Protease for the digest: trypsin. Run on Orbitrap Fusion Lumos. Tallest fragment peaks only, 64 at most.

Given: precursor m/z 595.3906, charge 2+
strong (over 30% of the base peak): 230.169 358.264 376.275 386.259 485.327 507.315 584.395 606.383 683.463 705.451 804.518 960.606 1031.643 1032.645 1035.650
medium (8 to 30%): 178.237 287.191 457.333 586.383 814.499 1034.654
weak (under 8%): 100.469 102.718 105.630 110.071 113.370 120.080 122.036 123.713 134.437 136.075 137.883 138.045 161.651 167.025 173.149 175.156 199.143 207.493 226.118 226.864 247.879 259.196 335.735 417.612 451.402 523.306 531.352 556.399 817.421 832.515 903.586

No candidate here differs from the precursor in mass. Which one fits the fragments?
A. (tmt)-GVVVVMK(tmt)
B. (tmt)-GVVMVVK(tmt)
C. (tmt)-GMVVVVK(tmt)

The answer is (tmt)-GVVVVMK(tmt), option A.

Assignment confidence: 0.99
Assignments: {"199.14": "internal VV", "230.17": "tag ion", "259.20": "a1", "287.19": "b1", "358.26": "a2", "376.28": "y1", "386.26": "b2", "457.33": "a3", "485.33": "b3", "507.32": "y2", "556.40": "a4", "584.40": "b4", "586.38": "precursor-H2O(2+)", "606.38": "y3", "683.46": "b5", "705.45": "y4", "804.52": "y5", "814.50": "b6", "903.59": "y6"}